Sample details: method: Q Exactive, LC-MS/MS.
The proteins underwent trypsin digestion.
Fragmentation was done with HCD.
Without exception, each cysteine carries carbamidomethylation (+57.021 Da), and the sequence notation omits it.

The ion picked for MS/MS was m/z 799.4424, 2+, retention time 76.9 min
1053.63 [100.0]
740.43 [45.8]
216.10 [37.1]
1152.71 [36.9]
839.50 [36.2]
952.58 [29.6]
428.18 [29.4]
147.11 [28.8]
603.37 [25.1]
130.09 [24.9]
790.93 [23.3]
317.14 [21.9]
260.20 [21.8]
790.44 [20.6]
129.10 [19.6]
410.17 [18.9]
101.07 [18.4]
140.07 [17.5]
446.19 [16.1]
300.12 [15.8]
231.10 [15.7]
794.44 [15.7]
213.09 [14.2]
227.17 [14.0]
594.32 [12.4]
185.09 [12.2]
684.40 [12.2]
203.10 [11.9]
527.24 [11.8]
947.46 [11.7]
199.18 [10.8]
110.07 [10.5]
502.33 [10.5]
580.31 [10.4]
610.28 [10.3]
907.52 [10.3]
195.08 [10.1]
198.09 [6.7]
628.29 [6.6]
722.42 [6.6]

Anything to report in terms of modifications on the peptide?
No, none.

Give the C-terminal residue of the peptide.
Lysine (K)

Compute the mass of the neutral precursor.
The m/z less the proton mass (1.00728), all multiplied by 2, is 1596.870 Da.

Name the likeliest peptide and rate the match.
* ETSQVTLVHTEILK, 99%

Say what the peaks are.
- imm. Q, 101.07
- imm. H, 110.07
- y1-18, 129.10
- y1-17, 130.09
- y1, 147.11
- int(SQ-18), 198.09
- int(IL-28), 199.18
- a2, 203.10
- b2-18, 213.09
- int(SQ), 216.10
- int(IL), 227.17
- b2, 231.10
- y2, 260.20
- b3-18, 300.12
- int(TSQ), 317.14
- b4-18, 428.18
- b4, 446.19
- y4, 502.33
- b5-18, 527.24
- y5, 603.37
- b6-18, 628.29
- y12^2+, 684.40
- y6-18, 722.42
- y6, 740.43
- parent-18^2+, 790.44
- parent-17^2+, 790.93
- y7, 839.50
- y8, 952.58
- y9, 1053.63
- y10, 1152.71

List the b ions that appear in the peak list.
b2 and b4.

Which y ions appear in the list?
y1, y2, y4, y5, y6, y7, y8, y9, y10 and y12.

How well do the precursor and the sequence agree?
The m/z calculates to 799.4434, so the error is -1.3 ppm.